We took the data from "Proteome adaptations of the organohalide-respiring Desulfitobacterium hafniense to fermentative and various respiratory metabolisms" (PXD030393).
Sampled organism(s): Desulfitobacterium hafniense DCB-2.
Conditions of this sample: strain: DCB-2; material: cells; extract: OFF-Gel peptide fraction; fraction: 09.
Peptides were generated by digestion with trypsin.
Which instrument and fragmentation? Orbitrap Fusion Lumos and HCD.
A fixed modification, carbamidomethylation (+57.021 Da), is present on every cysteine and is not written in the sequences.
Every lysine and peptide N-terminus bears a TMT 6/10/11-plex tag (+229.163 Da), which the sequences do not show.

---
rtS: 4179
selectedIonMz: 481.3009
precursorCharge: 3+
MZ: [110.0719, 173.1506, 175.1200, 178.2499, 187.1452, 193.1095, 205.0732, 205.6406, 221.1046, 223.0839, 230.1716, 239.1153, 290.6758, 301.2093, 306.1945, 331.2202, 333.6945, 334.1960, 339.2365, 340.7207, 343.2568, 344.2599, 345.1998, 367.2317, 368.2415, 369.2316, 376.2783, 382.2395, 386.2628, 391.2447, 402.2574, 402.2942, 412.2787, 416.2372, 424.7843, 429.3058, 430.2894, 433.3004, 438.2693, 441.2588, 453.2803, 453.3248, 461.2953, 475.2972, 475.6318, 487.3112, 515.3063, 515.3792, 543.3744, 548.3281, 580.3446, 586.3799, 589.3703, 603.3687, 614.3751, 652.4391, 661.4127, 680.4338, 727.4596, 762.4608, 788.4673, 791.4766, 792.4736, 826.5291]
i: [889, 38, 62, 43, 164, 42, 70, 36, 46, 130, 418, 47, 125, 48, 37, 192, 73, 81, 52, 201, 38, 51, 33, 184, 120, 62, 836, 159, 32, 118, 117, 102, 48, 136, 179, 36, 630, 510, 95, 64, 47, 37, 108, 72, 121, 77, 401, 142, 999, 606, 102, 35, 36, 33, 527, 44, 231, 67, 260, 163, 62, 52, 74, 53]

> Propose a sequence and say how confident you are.
TVIHTIDGK
Match confidence: 99%
Also possible: none close

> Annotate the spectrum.
110.0719 = Imm-H, 221.1046 = int(HT-H2O), 230.1716 = intact tag, 239.1153 = int(HT), 331.2202 = b1, 340.7207 = b4++, 376.2783 = y1, 382.2395 = b5-H2O++, 391.2447 = b5++, 402.2942 = a2, 412.2787 = b2-H2O, 430.2894 = b2, 433.3004 = y2, 441.2588 = y6-H2O++, 475.2972 = precursor-H2O+++, 475.6318 = precursor-H2O+++ isotope, 515.3792 = a3, 543.3744 = b3, 548.3281 = y3, 652.4391 = a4, 661.4127 = y4, 680.4338 = b4, 762.4608 = y5

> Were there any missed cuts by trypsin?
It has none.